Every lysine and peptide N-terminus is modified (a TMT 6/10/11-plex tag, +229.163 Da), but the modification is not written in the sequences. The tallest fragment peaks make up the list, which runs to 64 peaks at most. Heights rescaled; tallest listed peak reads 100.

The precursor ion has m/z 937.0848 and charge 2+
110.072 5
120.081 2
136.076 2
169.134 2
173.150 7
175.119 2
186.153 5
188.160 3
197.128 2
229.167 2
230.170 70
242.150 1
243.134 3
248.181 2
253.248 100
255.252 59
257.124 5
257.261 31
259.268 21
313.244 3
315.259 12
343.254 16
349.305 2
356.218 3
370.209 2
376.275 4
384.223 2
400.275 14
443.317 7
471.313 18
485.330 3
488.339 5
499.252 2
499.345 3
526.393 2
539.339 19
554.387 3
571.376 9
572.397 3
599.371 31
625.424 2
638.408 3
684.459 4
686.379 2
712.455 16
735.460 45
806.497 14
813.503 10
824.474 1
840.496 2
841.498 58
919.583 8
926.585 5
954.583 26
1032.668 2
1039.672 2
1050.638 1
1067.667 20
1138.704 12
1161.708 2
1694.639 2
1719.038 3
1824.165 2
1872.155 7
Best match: LGAQLEILAPVKY 0.99
PTMs: only the fixed ones | Precursor error: +3.2 ppm | Share of listed intensity explained: 62% | Backbone bonds with an ion: 11 of 12 | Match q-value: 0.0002 | Source protein: 60S ribosomal protein L13a-4 (KIW84_021002, A0A9D4Y6M9) | Protein positions: 194-206 | Protein's organism: Pisum sativum | Measured neutral mass: 1872.155 Da
Explained peaks:
110.072 5 none
120.081 2 none
136.076 2 imm Y
169.134 2 int PV-CO
173.150 7 none
175.119 2 none
186.153 5 none
188.160 3 none
197.128 2 int PV
229.167 2 none
230.170 70 tag ion
242.150 1 int QL
243.134 3 int LE
248.181 2 none
253.248 100 none
255.252 59 none
257.124 5 int GAQ
257.261 31 none
259.268 21 none
313.244 3 none
315.259 12 a1
343.254 16 b1
349.305 2 none
356.218 3 int LEI
370.209 2 int GAQL
376.275 4 none
384.223 2 none
400.275 14 b2
443.317 7 a3
471.313 18 b3
485.330 3 none
488.339 5 none
499.252 2 none
499.345 3 none
526.393 2 none
539.339 19 y2
554.387 3 int PVK
571.376 9 a4
572.397 3 none
599.371 31 b4
625.424 2 int APVK
638.408 3 y3
684.459 4 a5
686.379 2 none
712.455 16 b5
735.460 45 y4
806.497 14 y5
813.503 10 a6
824.474 1 b6-NH3
840.496 2 none
841.498 58 b6
919.583 8 y6
926.585 5 a7
954.583 26 b7
1032.668 2 y7
1039.672 2 a8
1050.638 1 b8-NH3
1067.667 20 b8
1138.704 12 b9
1161.708 2 y8
1694.639 2 none
1719.038 3 none
1824.165 2 none
1872.155 7 none

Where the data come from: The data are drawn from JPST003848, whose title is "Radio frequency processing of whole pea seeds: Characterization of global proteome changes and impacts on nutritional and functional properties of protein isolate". Species of origin: Lathyrus oleraceus subsp. oleraceus. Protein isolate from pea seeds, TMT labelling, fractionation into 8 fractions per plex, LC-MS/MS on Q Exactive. Recorded for this sample: material: seed protein isolate. Proteins were proteolysed with trypsin. Analysis was carried out on Q Exactive.